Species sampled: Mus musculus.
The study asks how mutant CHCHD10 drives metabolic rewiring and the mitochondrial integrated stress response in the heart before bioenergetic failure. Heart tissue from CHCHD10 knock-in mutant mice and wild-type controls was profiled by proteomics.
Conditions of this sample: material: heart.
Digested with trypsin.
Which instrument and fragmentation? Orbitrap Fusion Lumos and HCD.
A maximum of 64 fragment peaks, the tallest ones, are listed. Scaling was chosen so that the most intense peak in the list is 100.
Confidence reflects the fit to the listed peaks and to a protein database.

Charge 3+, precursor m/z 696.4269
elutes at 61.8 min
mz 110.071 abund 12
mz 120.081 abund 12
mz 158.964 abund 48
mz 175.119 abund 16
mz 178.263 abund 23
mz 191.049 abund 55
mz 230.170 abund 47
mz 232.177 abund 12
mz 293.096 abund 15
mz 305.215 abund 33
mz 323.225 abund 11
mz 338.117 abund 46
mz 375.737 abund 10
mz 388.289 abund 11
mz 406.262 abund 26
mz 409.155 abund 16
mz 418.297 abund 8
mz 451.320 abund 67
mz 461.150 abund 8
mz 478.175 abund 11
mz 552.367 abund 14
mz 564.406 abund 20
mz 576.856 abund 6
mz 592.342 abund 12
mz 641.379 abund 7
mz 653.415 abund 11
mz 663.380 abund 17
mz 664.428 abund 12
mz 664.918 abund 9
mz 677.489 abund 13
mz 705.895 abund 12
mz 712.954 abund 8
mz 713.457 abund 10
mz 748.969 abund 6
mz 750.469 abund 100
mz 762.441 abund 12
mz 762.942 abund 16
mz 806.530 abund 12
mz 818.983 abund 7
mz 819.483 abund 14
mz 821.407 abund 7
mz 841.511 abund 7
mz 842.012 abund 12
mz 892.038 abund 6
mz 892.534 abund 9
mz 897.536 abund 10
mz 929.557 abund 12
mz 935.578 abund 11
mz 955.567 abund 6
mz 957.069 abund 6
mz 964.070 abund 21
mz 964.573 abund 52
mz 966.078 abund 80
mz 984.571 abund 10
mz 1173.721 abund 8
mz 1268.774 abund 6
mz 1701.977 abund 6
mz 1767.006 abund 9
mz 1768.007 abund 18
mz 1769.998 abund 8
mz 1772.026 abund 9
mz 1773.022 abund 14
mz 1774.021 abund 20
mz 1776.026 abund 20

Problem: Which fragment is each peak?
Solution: 451.320 y1 +K(tmtpro), 564.406 y2 +L, 677.489 y3 +L, 806.530 y4 +E, 935.578 y5 +E, 712.954 y7²⁺ +GK(tmtpro), 841.511 y9²⁺ +WA, 406.262 b1 +(tmtpro)-T, 592.342 b2 +W, 663.380 b3 +A, 576.856 b5²⁺ +GK(tmtpro), 641.379 b6²⁺ +E, 705.895 b7²⁺ +E, 762.441 b8²⁺ +L, 818.983 b9²⁺ +L, 305.215 cleaved tag, 713.457 y7²⁺ M+1, 762.942 b8²⁺ M+1, 842.012 y9²⁺ M+1

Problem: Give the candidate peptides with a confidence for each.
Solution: {"(tmtpro)-TWAGK(tmtpro)EELLK(tmtpro)": 0.99}